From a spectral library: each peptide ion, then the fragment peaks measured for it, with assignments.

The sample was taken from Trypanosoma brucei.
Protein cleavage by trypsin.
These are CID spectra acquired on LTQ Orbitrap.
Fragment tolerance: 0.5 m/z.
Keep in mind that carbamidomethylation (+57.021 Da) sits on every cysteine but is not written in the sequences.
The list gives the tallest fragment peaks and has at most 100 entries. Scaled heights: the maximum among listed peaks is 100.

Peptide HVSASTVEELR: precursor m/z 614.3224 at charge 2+
    1091.80(3.87%)
    1090.54(8.07%) = y10
    1082.75(1.87%)
    1036.62(2.24%)
    1035.83(1.87%)
    1023.77(3.64%)
    1002.00(2.89%)
    992.61(35.57%) = y9 isotope
    991.55(100.00%) = y9
    974.58(2.16%)
    973.51(6.71%) = y9-H2O
    964.27(1.83%)
    941.68(2.80%)
    940.82(4.03%)
    923.63(5.48%)
    905.61(8.76%) = y8 isotope
    904.53(20.84%) = y8
    872.09(4.46%)
    858.40(3.31%)
    842.59(3.16%)
    840.70(2.21%)
    834.54(5.53%) = y7 isotope
    833.49(8.67%) = y7
    819.48(1.92%)
    813.89(4.88%)
    811.38(8.00%) = b8
    789.48(1.87%)
    771.07(2.49%)
    746.34(7.38%) = y6
    727.34(1.79%)
    722.01(2.36%)
    719.07(2.99%)
    718.18(3.24%)
    707.41(2.13%)
    660.60(2.19%)
    645.51(2.93%)
    641.44(3.57%)
    639.24(2.66%)
    605.96(8.84%)
    605.15(58.25%) = precursor-H2O(2+)
    602.91(5.88%)
    597.35(13.53%)
    596.60(34.50%)
    595.99(38.96%)
    591.54(3.38%)
    590.61(6.63%)
    588.40(1.86%)
    587.54(7.93%)
    583.83(8.67%)
    582.98(16.59%)
    582.36(15.92%)
    581.68(11.32%)
    574.56(10.62%)
    571.92(2.94%)
    570.57(3.66%)
    569.94(6.61%)
    569.18(5.04%)
    567.85(6.40%)
    565.51(6.22%)
    560.84(4.64%)
    559.15(2.09%)
    557.49(2.75%)
    550.35(6.24%)
    546.41(4.30%)
    541.23(6.05%)
    536.91(2.40%)
    519.61(11.90%)
    516.72(2.28%)
    514.29(6.23%)
    501.24(1.90%)
    499.95(10.44%)
    483.87(2.24%)
    483.08(2.19%)
    482.13(3.23%)
    478.14(3.25%)
    464.15(2.20%) = b5-H2O
    462.36(3.94%)
    461.20(2.05%)
    458.30(2.97%)
    436.38(3.15%)
    429.06(1.91%)
    426.97(1.96%)
    426.33(3.14%)
    417.37(2.31%)
    414.34(2.21%)
    409.99(2.96%)
    398.67(5.32%)
    395.28(4.66%) = b4
    392.93(2.35%)
    370.19(1.94%)
    369.08(7.28%)
    356.87(1.91%)
    307.41(2.10%)
    289.24(2.59%)
    288.39(5.81%)
    276.23(5.66%)
    247.22(2.20%)
    237.20(37.08%) = b2
    216.29(2.32%)
    209.24(14.27%) = a2
Reliability: firm

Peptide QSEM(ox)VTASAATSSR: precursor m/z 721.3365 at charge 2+
    1285.08(1.08%)
    1267.28(1.33%)
    1180.74(2.73%) = b12
    1098.35(1.33%)
    1097.69(2.05%) = y11
    1075.23(1.46%)
    1068.69(2.71%)
    1045.48(1.13%)
    1032.47(1.86%)
    1011.60(1.29%)
    995.38(1.69%)
    992.58(1.84%)
    985.54(1.49%)
    975.22(1.23%)
    950.32(4.79%)
    921.36(1.21%)
    886.40(3.59%)
    877.57(2.00%)
    852.40(4.48%) = y9 isotope
    851.53(21.51%) = y9
    833.06(6.43%)
    811.43(1.05%)
    797.24(3.03%)
    763.37(1.33%)
    751.44(1.91%) = y8 isotope
    750.36(9.12%) = y8
    712.99(12.79%)
    712.37(49.22%) = precursor-H2O(2+)
    705.35(100.00%)
    704.49(4.01%)
    703.88(28.30%)
    703.27(24.04%)
    700.01(3.22%)
    695.56(1.85%)
    694.34(4.08%)
    691.35(1.98%)
    685.34(1.12%)
    681.70(2.19%)
    680.48(38.70%)
    679.43(15.69%) = y7
    676.10(1.23%)
    674.35(2.46%) = b6-H2O
    672.77(1.64%)
    671.17(4.39%)
    661.28(1.34%)
    657.08(8.62%)
    656.09(1.40%)
    648.48(2.86%)
    643.67(1.72%)
    639.30(2.13%)
    635.30(1.23%)
    634.42(2.27%)
    623.52(2.19%)
    622.53(2.49%)
    606.95(3.68%)
    604.27(1.54%)
    592.41(7.14%) = y6
    588.89(2.30%)
    587.16(2.05%)
    574.28(2.30%) = b5-NH3
    573.21(2.20%) = b5-H2O
    561.86(1.28%)
    558.58(1.36%)
    549.89(1.23%)
    546.21(6.84%)
    540.42(2.18%)
    522.35(1.40%) = y5 isotope
    521.39(12.30%) = y5
    511.24(3.15%)
    503.94(1.92%)
    477.53(1.15%)
    475.26(4.07%) = b4-NH3
    474.54(2.36%)
    464.29(1.79%)
    457.14(1.89%)
    451.29(1.46%) = y4 isotope
    450.14(8.42%) = y4
    409.28(1.46%)
    349.30(6.76%) = y3
    345.19(1.26%)
    328.96(2.19%)
    246.12(1.02%)
    220.15(1.28%)
Reliability: firm

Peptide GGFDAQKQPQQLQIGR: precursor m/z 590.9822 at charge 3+
    1170.80(6.04%)
    1057.45(7.34%)
    993.54(10.37%)
    963.57(4.09%)
    939.58(17.09%) = y8
    929.60(6.54%) = b9
    864.68(4.35%)
    863.58(12.36%)
    842.68(5.18%) = y7
    833.52(7.92%) = b8 isotope
    832.47(32.35%) = b8
    815.42(4.51%)
    814.24(8.39%)
    770.59(11.47%) = b14(2+)
    761.87(6.70%)
    755.66(36.23%) = y13(2+)
    749.46(3.94%)
    747.49(5.11%)
    734.53(6.04%)
    731.14(5.36%)
    715.67(9.07%)
    714.79(4.37%)
    714.17(16.35%) = b13(2+)
    712.49(4.19%)
    704.45(4.11%) = b7
    698.55(12.82%)
    697.92(63.09%) = y12(2+)
    667.53(5.77%)
    662.47(42.85%) = y11(2+)
    658.72(4.15%)
    654.25(18.08%)
    650.14(10.10%) = b12(2+)
    641.35(6.10%)
    627.33(4.25%)
    623.56(5.72%)
    582.36(4.25%)
    581.61(16.46%)
    579.48(17.46%)
    578.41(5.45%)
    576.34(18.57%) = b6
    573.20(12.36%)
    572.27(10.52%) = y15(3+)
    568.67(12.78%)
    567.71(4.10%)
    564.30(5.87%)
    559.94(8.79%)
    559.11(11.91%)
    556.46(5.57%)
    554.71(6.00%)
    553.19(9.62%) = y14(3+)
    550.53(4.20%)
    548.48(7.35%)
    547.80(19.02%)
    546.69(5.26%)
    543.40(4.82%)
    541.04(4.52%)
    537.98(6.05%)
    534.57(14.87%) = y9(2+)
    533.70(3.92%)
    529.72(10.99%) = b10(2+)
    525.36(14.10%)
    520.29(7.13%)
    512.25(8.87%)
    511.47(5.89%)
    506.27(4.47%)
    503.79(10.45%)
    497.42(18.65%)
    496.56(10.32%)
    495.05(3.97%)
    494.18(6.62%)
    488.30(6.28%)
    476.87(23.79%)
    474.18(8.77%) = y4 isotope
    473.34(27.05%) = y4
    470.46(100.00%) = y8(2+)
    468.71(9.88%)
    467.49(4.21%)
    465.89(7.20%)
    456.41(5.63%)
    455.29(6.37%) = y4-H2O
    448.15(13.49%) = b5
    447.43(10.55%)
    443.88(9.96%)
    432.36(4.42%)
    431.19(4.48%)
    429.83(5.00%)
    419.41(4.25%)
    416.80(5.56%) = b8(2+)
    414.47(4.14%)
    406.56(7.85%)
    402.34(4.43%)
    389.33(4.01%)
    378.19(4.79%)
    349.16(8.20%) = a4
    345.31(12.84%) = y3
    322.93(4.48%)
    307.19(4.55%)
    272.43(7.03%)
    263.19(6.82%)
    262.05(4.51%)
Reliability: firm